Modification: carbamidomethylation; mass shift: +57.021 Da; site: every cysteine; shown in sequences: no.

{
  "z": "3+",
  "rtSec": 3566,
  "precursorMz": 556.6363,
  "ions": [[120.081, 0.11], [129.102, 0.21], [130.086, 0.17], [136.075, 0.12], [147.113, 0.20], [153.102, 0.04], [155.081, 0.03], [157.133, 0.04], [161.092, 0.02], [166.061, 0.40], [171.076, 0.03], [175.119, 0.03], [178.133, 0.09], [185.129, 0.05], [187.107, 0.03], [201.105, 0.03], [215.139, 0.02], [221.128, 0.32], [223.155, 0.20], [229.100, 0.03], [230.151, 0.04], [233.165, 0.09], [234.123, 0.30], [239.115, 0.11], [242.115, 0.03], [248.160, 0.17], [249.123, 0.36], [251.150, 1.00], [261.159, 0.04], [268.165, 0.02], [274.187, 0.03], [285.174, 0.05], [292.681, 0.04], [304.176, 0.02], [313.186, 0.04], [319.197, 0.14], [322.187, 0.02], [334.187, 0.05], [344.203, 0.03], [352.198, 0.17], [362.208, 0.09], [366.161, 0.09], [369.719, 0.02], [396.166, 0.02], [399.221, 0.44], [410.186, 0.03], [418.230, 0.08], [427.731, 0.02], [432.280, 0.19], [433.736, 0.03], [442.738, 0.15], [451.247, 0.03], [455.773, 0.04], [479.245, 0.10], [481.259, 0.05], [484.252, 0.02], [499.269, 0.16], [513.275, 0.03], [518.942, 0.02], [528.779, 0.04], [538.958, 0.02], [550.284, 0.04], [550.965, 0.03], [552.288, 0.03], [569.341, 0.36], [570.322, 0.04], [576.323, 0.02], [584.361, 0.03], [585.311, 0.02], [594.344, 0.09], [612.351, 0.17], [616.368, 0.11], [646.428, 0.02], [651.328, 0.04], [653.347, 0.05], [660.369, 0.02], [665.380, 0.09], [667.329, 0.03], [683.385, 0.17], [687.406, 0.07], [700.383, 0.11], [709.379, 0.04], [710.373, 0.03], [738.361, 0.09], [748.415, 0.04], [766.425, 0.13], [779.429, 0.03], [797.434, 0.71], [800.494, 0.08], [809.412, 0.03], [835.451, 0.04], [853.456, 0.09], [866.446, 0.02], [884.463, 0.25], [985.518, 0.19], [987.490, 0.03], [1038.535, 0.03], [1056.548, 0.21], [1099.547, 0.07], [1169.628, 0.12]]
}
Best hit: IHTFIATSPMHIATK (very strong, 99%)
Formula: C76H122N20O20S
Theoretical neutral mass: 1666.8865 Da
Precursor error: +0.3 ppm
Explained intensity: 76%
Cleavages seen: 14 of 14
Species: Escherichia coli
Measured neutral mass: 1666.887 Da
Order not shown by the fragments: none
Peak assignments: 147.113 [y1] | 248.160 [y2] | 319.197 [y3] | 432.280 [y4] | 569.341 [y5] | 285.174 [y5²⁺] | 700.383 [y6] | 797.434 [y7] | 399.221 [y7²⁺] | 884.463 [y8] | 442.738 [y8²⁺] | 985.518 [y9] | 1056.548 [y10] | 528.779 [y10²⁺] | 1169.628 [y11] | 709.379 [y13²⁺] | 518.942 [y14³⁺] | 251.150 [b2] | 352.198 [b3] | 499.269 [b4] | 612.351 [b5] | 683.385 [b6] | 550.284 [b10²⁺] | 129.102 [y1-H2O] | 130.086 [y1-NH3] | 230.151 [y2-H2O] | 779.429 [y7-H2O] | 433.736 [y8-H2O²⁺] | 484.252 [y9-H2O²⁺] | 1038.535 [y10-H2O] | 334.187 [b3-H2O] | 481.259 [b4-H2O] | 594.344 [b5-H2O] | 665.380 [b6-H2O] | 766.425 [b7-H2O] | 853.456 [b8-H2O] | 223.155 [a2] | 550.965 [precursor-NH3³⁺] | 157.133 [internal-IA-CO] | 185.129 [internal-IA] | 201.105 [internal-PM-CO] | 221.128 [internal-TF-CO] | 229.100 [internal-PM] | 233.165 [internal-FI-CO] | 239.115 [internal-HT] | 249.123 [internal-TF] | 261.159 [internal-FI] | 322.187 [internal-HIA] | 362.208 [internal-TFI] | 366.161 [internal-PMH] | 479.245 [internal-PMHI] | 651.328 [internal-PMHIAT] | 120.081 [imm. F]

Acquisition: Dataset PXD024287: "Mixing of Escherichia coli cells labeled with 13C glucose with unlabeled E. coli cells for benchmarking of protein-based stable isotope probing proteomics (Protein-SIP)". Sample from Escherichia coli. Recorded for this sample: strain: K-12; material: cell pellet; medium: M9 minimal medium with glucose. Digest: trypsin. Which instrument and fragmentation? Q Exactive Plus and HCD.